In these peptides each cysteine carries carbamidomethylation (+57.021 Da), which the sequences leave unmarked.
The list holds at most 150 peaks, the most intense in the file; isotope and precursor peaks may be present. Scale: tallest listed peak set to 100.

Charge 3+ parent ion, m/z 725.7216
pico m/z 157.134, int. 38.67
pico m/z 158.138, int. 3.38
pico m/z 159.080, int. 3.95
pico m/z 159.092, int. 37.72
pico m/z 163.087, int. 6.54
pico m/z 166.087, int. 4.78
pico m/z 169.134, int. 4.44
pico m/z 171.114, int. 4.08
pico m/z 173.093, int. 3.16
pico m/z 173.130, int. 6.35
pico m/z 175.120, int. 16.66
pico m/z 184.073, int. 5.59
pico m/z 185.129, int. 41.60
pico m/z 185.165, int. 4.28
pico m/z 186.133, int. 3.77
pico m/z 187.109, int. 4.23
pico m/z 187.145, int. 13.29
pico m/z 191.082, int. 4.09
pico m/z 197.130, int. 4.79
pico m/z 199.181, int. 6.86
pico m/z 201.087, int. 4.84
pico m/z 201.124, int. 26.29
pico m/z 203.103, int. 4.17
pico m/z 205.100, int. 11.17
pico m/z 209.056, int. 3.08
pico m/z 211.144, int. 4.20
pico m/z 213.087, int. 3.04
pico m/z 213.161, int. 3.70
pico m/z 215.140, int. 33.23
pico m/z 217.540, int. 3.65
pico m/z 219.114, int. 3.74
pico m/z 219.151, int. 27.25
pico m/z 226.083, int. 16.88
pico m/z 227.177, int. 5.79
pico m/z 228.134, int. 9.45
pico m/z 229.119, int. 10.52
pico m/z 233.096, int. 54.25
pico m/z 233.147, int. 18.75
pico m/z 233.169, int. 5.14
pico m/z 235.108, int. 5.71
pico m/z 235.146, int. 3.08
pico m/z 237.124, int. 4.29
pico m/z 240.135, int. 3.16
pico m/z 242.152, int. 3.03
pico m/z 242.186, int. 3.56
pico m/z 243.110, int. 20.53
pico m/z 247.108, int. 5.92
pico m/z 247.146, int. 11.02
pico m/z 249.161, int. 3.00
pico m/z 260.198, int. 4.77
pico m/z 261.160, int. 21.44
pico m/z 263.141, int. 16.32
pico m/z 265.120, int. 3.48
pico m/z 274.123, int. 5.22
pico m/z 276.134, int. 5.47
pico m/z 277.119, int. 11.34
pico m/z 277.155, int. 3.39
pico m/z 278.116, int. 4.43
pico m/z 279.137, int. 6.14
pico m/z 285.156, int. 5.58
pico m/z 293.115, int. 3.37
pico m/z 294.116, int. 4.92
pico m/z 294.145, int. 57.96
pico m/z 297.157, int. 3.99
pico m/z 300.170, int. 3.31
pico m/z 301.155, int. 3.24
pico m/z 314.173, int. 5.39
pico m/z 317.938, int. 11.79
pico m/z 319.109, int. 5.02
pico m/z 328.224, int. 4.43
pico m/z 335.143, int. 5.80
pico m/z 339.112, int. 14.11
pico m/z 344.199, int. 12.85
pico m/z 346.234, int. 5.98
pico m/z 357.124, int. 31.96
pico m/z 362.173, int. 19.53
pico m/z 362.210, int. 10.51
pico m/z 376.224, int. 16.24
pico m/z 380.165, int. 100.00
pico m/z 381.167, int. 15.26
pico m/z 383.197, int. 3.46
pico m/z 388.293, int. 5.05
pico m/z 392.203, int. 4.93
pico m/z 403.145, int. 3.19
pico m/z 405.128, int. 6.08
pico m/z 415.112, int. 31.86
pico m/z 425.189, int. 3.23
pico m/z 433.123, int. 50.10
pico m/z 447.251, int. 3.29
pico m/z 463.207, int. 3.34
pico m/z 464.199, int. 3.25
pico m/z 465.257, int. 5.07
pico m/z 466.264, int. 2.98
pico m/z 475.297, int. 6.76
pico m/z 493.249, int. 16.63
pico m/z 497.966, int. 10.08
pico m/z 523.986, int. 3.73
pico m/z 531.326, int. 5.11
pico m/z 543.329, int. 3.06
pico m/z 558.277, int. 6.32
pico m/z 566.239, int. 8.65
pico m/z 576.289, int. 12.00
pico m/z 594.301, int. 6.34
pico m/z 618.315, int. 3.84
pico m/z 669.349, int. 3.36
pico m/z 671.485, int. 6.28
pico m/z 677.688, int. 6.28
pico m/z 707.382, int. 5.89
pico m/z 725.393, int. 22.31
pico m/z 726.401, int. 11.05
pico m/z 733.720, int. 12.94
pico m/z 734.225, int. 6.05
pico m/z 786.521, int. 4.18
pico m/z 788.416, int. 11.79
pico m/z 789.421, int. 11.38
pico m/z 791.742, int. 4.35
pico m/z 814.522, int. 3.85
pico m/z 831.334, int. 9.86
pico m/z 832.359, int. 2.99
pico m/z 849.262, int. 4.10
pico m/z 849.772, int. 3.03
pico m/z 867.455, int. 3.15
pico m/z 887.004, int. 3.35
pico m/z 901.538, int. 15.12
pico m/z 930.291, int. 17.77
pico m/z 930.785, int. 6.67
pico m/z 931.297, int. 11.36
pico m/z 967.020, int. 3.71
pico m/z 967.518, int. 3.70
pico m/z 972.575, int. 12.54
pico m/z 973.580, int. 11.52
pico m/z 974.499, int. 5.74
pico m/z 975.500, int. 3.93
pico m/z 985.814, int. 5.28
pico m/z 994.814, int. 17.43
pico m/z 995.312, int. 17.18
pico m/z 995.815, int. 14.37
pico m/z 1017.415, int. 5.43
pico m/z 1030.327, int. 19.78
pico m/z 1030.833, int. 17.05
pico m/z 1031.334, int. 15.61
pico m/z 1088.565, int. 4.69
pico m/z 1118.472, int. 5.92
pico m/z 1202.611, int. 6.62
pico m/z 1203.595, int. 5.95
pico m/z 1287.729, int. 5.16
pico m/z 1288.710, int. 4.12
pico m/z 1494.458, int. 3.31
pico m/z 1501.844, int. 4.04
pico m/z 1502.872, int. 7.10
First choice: NQCGTITLDSLADDLGILKK, probability 90%
Precursor error: +8.1 ppm; Explained intensity: 8%; Backbone bonds with an ion: 10 of 19; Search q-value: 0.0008
Peak assignments: 226.083 [b(2)-NH3] | 243.110 [b(2)] | 388.293 [y(3)] | 403.145 [b(3)] | 543.329 [y(10)++] | 671.485 [y(6)] | 786.521 [y(7)] | 887.004 [y(17)++] | 901.538 [y(8)] | 967.020 [y(18)++] | 967.518 [y(18)++ 13C] | 972.575 [y(9)] | 973.580 [y(9) 13C] | 1287.729 [y(12)] | 1501.844 [y(14)]

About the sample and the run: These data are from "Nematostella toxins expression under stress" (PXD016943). Species of origin: Nematostella vectensis. Sample conditions: material: whole polyps (3 females pooled); strain: North Carolina population; treatment: control (20 °C, normal conditions). Enzymatic digestion was performed using trypsin. Acquisition: HCD on Q Exactive.